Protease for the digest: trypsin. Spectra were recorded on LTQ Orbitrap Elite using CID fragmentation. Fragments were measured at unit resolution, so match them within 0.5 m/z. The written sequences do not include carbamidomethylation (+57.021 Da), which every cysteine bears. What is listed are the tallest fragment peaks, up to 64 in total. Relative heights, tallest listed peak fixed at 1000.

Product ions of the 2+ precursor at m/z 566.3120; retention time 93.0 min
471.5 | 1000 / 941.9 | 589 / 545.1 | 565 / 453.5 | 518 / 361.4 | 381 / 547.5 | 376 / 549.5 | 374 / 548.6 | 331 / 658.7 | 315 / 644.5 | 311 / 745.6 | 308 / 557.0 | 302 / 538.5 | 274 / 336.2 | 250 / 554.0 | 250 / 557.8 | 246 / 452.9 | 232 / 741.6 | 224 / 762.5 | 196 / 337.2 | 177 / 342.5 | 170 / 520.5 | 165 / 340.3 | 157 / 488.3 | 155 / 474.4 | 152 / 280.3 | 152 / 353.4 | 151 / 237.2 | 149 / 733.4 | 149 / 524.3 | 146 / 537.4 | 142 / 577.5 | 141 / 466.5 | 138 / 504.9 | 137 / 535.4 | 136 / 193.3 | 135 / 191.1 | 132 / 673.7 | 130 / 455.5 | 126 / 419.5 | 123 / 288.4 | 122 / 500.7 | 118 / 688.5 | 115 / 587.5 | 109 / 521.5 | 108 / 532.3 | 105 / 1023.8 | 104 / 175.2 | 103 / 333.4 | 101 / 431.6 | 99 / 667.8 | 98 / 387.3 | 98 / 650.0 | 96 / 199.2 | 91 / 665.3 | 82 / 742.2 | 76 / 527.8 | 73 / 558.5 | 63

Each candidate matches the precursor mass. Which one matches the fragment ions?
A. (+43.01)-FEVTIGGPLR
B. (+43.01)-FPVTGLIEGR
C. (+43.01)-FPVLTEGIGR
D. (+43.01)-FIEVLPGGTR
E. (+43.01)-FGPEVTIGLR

(B)

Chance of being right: 0.90
Annotated peaks:
175.2	y1
191.1	b1
288.4	b2
361.4	y3
387.3	b3
471.5	y9²⁺
474.4	y4
488.3	b4
557.0	parent-H2O²⁺
587.5	y5
644.5	y6
745.6	y7